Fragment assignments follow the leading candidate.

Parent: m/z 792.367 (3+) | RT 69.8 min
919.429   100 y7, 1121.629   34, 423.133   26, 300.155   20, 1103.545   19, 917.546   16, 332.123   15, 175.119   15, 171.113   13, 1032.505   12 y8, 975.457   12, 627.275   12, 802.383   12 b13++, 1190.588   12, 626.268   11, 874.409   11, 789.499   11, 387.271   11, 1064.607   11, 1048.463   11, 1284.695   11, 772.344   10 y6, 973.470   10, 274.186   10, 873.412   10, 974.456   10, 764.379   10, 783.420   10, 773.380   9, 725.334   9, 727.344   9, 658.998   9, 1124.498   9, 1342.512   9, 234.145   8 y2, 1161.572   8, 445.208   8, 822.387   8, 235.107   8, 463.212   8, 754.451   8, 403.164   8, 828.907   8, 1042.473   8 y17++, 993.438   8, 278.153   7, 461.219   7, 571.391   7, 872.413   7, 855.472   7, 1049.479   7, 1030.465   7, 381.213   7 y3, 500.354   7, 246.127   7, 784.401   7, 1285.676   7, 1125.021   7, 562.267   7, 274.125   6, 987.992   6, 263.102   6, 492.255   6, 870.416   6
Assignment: KYVDMYADNDKLFFEDFSK
Match probability: 90%
Theoretical neutral mass: 2374.0828 Da | Cleavages seen: 6 of 18 | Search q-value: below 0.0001 | Source protein: Cytochrome c peroxidase, mitochondrial (Esi_0009_0009, D8LTK5) | Species: Ectocarpus siliculosus

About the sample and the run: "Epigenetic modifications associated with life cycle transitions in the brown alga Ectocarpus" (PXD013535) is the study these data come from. Sample source (organism): Ectocarpus siliculosus. Experimental condition: strain: Ec32; material: histones from isolated nuclei; extract: acid-extracted histones, SDS-PAGE gel band, protease digest. Proteins were proteolysed with trypsin. Tandem mass spectra were obtained on Q Exactive HF-X by means of HCD fragmentation.